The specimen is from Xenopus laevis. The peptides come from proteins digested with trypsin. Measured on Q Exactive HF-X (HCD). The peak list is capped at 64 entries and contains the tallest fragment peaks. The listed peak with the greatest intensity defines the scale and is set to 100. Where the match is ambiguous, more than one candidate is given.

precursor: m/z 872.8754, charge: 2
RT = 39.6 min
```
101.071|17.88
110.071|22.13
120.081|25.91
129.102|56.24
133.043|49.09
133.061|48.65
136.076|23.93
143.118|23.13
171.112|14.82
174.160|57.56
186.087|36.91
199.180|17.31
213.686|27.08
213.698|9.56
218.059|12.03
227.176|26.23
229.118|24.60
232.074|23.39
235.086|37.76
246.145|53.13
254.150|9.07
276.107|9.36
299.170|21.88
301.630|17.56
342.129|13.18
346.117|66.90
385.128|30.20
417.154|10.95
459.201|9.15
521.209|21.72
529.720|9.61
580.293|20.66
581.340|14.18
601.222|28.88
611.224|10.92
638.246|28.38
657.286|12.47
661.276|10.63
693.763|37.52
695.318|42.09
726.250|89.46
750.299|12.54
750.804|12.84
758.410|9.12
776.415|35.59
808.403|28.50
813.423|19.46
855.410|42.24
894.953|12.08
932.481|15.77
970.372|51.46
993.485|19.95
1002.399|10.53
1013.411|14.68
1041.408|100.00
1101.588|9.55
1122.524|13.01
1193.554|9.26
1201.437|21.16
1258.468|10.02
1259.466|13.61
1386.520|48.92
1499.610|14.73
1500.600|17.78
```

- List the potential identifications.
  1. SC[Carbamidomethyl]HPEDPFAC[Carbamidomethyl]GQILN 0.99

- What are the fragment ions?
  y1 +N 133.06
y2 +L 246.15
b3 +SC[Carbamidomethyl]H 385.13
b5 +PE 611.22
b6 +D 726.25
b8 +PF 970.37
b9 +A 1041.41
b9++ 521.21
b10 +C[Carbamidomethyl] 1201.44
b10++ 601.22
b11 +G 1258.47
b12 +Q 1386.52
b12++ 693.76
b13 +I 1499.61
b13++ 750.30
y2-NH3 229.12
a9 1013.41
internal GQI 299.17
internal PED 342.13
internal C[Carbamidomethyl]GQ 346.12
internal AC[Carbamidomethyl]GQ 417.15
internal C[Carbamidomethyl]GQI 459.20
internal PEDPFA 657.29
internal PFAC[Carbamidomethyl]GQ 661.28
imm Q 101.07
imm H 110.07
imm F 120.08
imm C(cam) 133.04
b13++ isotope 750.80
b11 isotope 1259.47

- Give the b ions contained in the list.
  b3, b5, b6, b8, b9, b10, b11, b12 and b13.

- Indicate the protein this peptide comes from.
  Vitamin K-dependent protein Z (proz.L, A0A1L8HH14), residues 166 to 180.